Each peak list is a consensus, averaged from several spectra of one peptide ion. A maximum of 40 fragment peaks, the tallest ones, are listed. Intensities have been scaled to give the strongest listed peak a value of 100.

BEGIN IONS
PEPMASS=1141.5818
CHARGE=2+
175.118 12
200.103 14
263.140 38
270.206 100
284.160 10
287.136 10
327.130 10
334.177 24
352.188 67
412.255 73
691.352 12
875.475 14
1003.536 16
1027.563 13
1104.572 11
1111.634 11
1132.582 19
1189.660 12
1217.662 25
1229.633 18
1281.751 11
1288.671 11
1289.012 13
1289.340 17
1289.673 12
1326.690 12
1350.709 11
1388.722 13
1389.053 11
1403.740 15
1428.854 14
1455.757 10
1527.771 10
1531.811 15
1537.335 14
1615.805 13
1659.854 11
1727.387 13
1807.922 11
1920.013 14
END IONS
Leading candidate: RQATAYALQTLWQQFLQN(deam)T - 99%
Molecular formula: C103H156N28O31
Intensity explained: 23%
Cleavages seen: 9 of 18
Source protein: Nicotinamide-nucleotide amidohydrolase PncC (pncC, P0A6G3)
Species: Escherichia coli
Ion assignments: [(691.352, "b6"), (875.475, "b8"), (1003.536, "b9"), (1104.572, "b10"), (1132.582, "precursor-H2O²⁺"), (1189.660, "a11"), (1217.662, "b11"), (1403.740, "b12"), (1531.811, "b13"), (1659.854, "b14"), (1807.922, "y15-H2O"), (1920.013, "b16")]

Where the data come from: The sample was prepared from Escherichia coli. Fragmentation = HCD.